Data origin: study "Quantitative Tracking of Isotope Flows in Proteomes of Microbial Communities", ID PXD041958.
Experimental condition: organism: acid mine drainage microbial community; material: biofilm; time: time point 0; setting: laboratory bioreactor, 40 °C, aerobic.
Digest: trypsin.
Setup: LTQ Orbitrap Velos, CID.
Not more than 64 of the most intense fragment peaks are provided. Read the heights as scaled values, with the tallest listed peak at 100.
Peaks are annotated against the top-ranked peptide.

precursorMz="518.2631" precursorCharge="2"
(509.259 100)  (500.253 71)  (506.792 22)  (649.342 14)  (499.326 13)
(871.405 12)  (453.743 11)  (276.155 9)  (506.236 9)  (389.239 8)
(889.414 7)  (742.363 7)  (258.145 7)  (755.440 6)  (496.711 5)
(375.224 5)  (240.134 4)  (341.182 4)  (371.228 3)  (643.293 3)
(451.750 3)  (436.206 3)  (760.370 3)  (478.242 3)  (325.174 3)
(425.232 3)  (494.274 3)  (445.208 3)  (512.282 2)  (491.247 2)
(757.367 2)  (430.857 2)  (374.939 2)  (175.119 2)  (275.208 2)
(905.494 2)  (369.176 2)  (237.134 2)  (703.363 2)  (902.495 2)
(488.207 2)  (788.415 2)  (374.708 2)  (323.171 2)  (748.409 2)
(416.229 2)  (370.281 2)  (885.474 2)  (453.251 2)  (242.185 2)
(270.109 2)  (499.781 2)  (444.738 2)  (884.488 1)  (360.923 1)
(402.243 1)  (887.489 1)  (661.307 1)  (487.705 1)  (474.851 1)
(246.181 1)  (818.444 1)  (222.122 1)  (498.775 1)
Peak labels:
y2 +Q(+0.98)K 276.155
y3 +V 375.224
y4 +H 512.282
y5 +H 649.342
y5++ 325.174
y6 +V 748.409
y6++ 374.708
y7++ +T 425.232
y8++ +G 453.743
b6 661.307
b7 +V 760.370
b8 +Q(+0.98) 889.414
b8++ 445.208
y2-H2O 258.145
y4-H2O 494.274
y7-H2O++ 416.229
y8-H2O++ 444.738
b3-H2O 270.109
b4-H2O 369.176
b5-H2O 506.236
b6-H2O 643.293
b7-H2O 742.363
b8-H2O 871.405
b8-H2O++ 436.206
precursor-H2O++ 509.259
internal VH 237.134
Proposed sequence: EGTVHHVQ(+0.98)K (prob. 0.99)
Monoisotopic mass: 1034.5145 Da
Error: -2.8 ppm
Matched intensity: 53%
Bonds covered: 8 of 8
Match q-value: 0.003
Observed mass: 1034.512 Da